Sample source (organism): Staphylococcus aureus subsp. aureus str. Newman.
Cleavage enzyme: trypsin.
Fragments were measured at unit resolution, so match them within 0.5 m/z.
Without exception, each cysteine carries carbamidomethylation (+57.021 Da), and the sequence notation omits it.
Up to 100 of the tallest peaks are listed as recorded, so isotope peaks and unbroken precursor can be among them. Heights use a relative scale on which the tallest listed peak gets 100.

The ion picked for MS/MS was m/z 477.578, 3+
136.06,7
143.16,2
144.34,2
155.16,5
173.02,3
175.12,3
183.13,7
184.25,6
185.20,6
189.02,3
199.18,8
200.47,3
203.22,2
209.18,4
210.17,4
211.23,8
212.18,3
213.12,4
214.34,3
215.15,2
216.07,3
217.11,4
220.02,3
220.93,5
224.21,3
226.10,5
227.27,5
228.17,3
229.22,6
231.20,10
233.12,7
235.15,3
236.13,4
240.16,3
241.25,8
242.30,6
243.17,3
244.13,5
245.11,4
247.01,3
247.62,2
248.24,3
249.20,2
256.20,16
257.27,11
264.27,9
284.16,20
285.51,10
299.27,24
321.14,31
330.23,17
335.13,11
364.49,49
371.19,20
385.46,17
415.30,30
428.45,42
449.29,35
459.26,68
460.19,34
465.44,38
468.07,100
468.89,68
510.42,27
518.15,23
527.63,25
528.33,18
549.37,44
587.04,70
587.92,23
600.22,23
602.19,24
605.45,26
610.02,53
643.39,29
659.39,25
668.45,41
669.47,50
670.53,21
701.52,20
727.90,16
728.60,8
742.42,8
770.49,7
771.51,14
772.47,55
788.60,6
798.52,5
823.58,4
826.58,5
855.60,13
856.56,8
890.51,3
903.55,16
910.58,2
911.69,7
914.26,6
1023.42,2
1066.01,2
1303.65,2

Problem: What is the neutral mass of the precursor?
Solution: (m/z − 1.00728) × 3 = 1429.712 Da.

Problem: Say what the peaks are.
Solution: 772.47 [b6]; 415.30 [y3]; 643.39 [b5]; 510.42 [y4-H2O]; 659.39 [y5]; 528.33 [y4]; 330.23 [y5 2+]; 903.55 [b7]; 136.06 [immonium Y]; 788.60 [y6]; 210.17 [a2]

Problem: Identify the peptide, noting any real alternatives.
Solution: R(+10)AELYEMLTER(+10), probability 95%

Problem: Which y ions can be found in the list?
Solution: y3, y4, y5 and y6.

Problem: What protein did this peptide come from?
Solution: Response regulator protein VraR (vraR, Q7A2Q1), residues 141 to 151.

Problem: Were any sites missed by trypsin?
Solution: Zero.

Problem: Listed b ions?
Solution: b5, b6 and b7.